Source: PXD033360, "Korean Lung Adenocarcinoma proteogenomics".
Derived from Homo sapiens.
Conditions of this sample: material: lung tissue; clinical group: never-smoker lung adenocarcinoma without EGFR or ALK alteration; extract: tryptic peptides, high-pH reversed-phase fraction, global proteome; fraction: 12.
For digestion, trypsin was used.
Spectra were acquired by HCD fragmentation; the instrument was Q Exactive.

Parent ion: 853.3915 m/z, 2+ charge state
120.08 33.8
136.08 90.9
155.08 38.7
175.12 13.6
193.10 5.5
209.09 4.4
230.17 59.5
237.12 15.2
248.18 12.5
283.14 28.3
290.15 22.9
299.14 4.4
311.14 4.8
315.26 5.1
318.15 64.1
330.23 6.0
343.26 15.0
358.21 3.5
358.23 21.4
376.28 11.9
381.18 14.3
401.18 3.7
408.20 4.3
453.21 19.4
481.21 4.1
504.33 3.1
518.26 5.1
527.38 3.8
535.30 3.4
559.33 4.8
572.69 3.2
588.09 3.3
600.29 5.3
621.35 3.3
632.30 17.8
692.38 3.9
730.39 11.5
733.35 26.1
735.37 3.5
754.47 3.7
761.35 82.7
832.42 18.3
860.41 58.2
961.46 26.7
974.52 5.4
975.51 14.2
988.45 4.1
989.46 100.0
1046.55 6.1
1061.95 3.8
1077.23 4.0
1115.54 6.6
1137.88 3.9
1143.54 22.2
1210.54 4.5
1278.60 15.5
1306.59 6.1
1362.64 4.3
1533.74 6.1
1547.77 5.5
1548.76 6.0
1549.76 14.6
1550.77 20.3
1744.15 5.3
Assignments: y2 +FA at 237.12, b1 +(tmt)-Q at 358.23, b2 +C(cam) at 518.26, b3 +N at 632.30, b4 +E at 761.35, b5 +V at 860.41, b6 +E at 989.46, b8 +PG at 1143.54, b9 +Y at 1306.59, a1 at 330.23, a4 at 733.35, a5 at 832.42, a6 at 961.46, a8 at 1115.54, a9 at 1278.60, int PG at 155.08, int YF-CO at 283.14, int YF at 311.14, int PGY at 318.15, int PGYY at 481.21, imm. F at 120.08, imm. Y at 136.08, cleaved tag at 230.17
Potential peptides:
  (tmt)-QC(cam)NEVEPGYYFA: 0.99
Mass error: +1.6 ppm | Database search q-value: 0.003 | From protein: Laminin subunit beta-1 (LAMB1, P07942) | Measured neutral mass: 1704.768 Da | Peptide ends: one end was not made by the enzyme